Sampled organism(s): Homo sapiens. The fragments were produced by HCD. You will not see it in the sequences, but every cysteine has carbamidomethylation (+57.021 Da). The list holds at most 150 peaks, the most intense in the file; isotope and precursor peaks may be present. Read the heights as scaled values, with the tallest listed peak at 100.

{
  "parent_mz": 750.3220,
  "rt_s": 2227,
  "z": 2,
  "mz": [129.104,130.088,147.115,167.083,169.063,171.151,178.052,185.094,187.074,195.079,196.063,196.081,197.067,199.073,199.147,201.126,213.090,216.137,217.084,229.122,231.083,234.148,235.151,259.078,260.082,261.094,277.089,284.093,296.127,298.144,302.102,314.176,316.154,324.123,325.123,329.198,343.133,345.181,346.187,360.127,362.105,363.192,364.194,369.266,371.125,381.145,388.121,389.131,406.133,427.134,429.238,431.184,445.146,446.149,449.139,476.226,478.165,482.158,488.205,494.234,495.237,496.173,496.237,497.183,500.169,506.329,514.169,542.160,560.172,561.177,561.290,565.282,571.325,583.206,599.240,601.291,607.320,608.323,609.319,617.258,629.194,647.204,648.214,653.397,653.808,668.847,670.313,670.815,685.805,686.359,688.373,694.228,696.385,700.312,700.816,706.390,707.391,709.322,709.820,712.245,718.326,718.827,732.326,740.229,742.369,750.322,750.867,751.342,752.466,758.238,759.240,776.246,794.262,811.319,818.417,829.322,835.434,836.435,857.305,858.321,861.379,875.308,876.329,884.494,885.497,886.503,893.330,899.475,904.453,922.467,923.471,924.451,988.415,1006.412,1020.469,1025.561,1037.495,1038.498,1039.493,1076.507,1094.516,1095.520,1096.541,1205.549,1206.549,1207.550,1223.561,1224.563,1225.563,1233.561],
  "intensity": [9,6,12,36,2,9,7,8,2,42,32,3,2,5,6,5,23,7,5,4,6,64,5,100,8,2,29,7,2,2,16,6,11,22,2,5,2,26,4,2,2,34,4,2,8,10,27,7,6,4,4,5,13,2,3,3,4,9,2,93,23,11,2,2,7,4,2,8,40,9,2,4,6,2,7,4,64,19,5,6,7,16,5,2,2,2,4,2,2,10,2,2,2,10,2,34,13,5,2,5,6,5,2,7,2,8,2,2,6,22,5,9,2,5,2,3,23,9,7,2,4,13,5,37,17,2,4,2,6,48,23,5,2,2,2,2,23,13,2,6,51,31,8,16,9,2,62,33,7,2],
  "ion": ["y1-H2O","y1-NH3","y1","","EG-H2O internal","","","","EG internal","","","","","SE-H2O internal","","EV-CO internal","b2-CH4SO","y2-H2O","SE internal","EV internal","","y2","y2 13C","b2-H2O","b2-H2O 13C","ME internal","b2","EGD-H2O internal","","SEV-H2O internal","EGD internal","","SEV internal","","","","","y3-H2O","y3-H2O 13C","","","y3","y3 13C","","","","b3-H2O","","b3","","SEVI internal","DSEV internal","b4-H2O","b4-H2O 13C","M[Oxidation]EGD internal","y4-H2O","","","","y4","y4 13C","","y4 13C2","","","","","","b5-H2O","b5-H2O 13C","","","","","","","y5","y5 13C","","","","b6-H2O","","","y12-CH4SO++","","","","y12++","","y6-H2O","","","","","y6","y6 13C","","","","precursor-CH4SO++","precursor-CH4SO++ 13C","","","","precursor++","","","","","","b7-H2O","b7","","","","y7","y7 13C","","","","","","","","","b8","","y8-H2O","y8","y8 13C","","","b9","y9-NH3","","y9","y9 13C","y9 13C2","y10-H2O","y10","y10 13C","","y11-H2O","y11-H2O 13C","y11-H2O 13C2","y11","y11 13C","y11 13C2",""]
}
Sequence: EM[Oxidation]EGDSEVIMESK
Estimated probability: 99%
Other candidates: nothing close
Chemical formula: C59H98N14O27S2
Calculated mass: 1498.6167 Da
Error: +8.5 ppm
Explained intensity: 69%
Bonds covered: 12 of 12
Precursor neutral mass: 1498.629 Da
Order not shown by the fragments: none